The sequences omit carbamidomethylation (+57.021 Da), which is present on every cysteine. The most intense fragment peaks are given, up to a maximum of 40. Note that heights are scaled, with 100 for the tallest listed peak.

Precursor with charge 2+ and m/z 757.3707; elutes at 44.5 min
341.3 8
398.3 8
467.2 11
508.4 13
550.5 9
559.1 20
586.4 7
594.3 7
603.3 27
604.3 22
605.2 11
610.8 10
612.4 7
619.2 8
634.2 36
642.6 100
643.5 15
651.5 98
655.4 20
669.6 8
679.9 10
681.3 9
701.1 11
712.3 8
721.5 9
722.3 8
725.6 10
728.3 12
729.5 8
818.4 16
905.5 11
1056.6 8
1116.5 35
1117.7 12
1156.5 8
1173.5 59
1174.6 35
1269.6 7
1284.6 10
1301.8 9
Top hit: LVQGPNSYFM(ox)DVK - 99%
PTMs: oxidation on M10; Error: -0.9 ppm; Intensity explained: 64%; Bonds covered: 8 of 12; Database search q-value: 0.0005; Neutral mass: 1512.727 Da; Residues the ladder does not order: P5-N6, M10-K13
Matched peaks: 341.3 -> b(3)+; 398.3 -> b(4)+; 508.4 -> y(4)+; 559.1 -> y(9)++; 642.6 -> y(11)-H2O++; 651.5 -> y(11)++; 655.4 -> y(5)+; 701.1 -> y(12)++; 818.4 -> y(6)+; 905.5 -> y(7)+; 1116.5 -> y(9)+; 1117.7 -> y(9)+ 13C; 1156.5 -> y(10)-NH3+; 1173.5 -> y(10)+; 1174.6 -> y(10)+ 13C; 1284.6 -> y(11)-NH3+; 1301.8 -> y(11)+

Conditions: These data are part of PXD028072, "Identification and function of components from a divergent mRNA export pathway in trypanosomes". Taxon: Trypanosoma cruzi Dm28c. Conditions of this sample: strain: Dm28c; genotype: wild type. The digesting enzyme was trypsin. Source instrument: LTQ Orbitrap XL ETD. Fragment tolerance: 0.5 m/z.